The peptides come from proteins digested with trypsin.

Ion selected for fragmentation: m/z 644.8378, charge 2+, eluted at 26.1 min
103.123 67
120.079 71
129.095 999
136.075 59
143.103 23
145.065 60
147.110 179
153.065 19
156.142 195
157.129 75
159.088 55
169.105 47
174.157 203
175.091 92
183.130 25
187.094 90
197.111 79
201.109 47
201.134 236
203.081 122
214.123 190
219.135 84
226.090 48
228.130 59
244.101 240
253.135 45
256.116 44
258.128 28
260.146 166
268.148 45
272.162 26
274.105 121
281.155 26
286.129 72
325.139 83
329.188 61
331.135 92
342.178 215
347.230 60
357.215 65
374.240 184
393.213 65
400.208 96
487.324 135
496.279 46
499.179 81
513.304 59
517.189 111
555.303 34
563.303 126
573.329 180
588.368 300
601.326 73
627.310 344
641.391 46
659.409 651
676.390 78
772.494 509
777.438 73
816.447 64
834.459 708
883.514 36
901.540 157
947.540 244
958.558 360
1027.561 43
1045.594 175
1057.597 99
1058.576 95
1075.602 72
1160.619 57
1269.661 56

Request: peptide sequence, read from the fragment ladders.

The precursor at m/z 644.8378 with charge 2+ has a neutral mass of 1287.661 Da.

y ions read from the C-terminal end; the starting point is water plus a proton (19.018):
y1 147.110: +128.092 = K
y3 374.240: +227.130 = a gap (could be A + R, or L/I + N, or Q + V, in either order)
y4 487.324: +113.084 = L/I
y5 588.368: +101.044 = T
y6 659.409: +71.041 = A
y7 772.494: +113.085 = L/I
y8 901.540: +129.046 = E
y9 958.558: +57.018 = G
y10 1045.594: +87.036 = S
y11 1160.619: +115.025 = D
Spacing between the final y ion and MH+: 128.05 = a gap (could be Q, or A + G, in either order)

Sequence with mass gaps: [128.05]DSGELATL[227.130]K. Leu and Ile weigh the same, so both are written L.

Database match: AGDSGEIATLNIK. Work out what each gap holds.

128.05 = AG (calculated 128.059)
227.130 = NI (calculated 227.127)
The whole peptide comes to 1287.667 Da, against 1287.661 measured.

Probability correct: 0.99
Matched peaks:
| m/z | ion |
|---|---|
| 147.110 | y1 |
| 374.240 | y3 |
| 487.324 | y4 |
| 588.368 | y5 |
| 659.409 | y6 |
| 772.494 | y7 |
| 901.540 | y8 |
| 958.558 | y9 |
| 1045.594 | y10 |
| 1160.619 | y11 |
| 517.189 | b6 |
| 357.215 | y3-17 |
| 641.391 | y6-18 |
| 499.179 | b6-18 |
| 274.105 | SGE internal |